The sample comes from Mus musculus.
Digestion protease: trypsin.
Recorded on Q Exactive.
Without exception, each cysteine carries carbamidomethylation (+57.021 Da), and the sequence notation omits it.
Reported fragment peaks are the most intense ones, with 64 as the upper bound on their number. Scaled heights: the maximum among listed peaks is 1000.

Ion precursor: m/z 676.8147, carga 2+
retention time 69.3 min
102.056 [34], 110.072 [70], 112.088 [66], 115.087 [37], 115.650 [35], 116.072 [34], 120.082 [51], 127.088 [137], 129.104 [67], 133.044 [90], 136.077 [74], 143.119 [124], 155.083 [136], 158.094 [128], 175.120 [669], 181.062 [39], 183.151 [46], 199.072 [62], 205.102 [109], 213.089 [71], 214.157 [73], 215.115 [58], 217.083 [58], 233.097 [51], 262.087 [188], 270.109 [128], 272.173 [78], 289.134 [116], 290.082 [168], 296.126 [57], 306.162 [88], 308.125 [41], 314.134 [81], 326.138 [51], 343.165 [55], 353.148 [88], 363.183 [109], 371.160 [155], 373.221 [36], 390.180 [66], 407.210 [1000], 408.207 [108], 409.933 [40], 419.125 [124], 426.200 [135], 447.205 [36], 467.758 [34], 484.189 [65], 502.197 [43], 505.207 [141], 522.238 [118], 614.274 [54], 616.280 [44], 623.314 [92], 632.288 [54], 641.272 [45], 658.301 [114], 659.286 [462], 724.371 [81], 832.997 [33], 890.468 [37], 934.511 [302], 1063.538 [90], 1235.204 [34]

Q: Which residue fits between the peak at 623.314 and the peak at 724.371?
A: A residue mass of 101.048, that of threonine (T), matches the observed gap of 101.057.

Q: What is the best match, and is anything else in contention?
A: CEEPLTSYTPR
Conf.: confident, 99%
Alternative assignments: none close

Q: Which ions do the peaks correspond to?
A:
175.120,y(1)
272.173,y(2)
373.221,y(3)
623.314,y(5)
724.371,y(6)
934.511,y(8)
467.758,y(8)++
1063.538,y(9)
290.082,b(2)
419.125,b(3)
158.094,y(1)-NH3
133.044,a(1)
262.087,a(2)
102.056,Imm-E
112.088,Imm-R-NH3
136.077,Imm-Y

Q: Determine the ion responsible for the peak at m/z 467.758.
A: The m/z 467.758 peak is y(8)++, meaning the last 8 residues (PLTSYTPR), charge 2+.